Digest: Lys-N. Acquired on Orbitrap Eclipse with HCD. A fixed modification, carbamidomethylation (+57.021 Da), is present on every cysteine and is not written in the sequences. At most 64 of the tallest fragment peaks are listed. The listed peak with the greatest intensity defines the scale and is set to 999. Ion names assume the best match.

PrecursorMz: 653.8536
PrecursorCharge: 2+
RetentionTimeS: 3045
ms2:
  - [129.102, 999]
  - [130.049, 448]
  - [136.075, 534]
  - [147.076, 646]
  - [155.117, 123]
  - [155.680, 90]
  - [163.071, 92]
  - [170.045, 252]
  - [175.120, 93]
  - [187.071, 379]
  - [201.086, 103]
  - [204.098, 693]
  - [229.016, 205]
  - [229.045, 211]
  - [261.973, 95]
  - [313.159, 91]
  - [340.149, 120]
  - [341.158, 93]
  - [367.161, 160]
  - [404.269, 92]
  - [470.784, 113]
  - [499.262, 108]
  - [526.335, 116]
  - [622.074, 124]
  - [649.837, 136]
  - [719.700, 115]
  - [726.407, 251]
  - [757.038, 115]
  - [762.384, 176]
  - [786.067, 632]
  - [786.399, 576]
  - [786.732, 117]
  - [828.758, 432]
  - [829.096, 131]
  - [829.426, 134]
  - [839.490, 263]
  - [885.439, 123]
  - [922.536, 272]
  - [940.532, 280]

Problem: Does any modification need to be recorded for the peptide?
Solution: Nope.

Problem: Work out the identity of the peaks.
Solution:
130.05,y1-NH3
136.08,immonium Y
147.08,y1
187.07,y2-NH3
201.09,internal AE
204.10,y2
367.16,y3
470.78,b9^2
526.34,b5
726.41,b7
839.49,b8
922.54,b9-H2O
940.53,b9

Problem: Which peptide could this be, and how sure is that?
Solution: KVAQVAEITYGQ (0.99)

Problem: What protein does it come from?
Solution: Erlin-2 (ERLIN2, O94905), residues 220 to 231.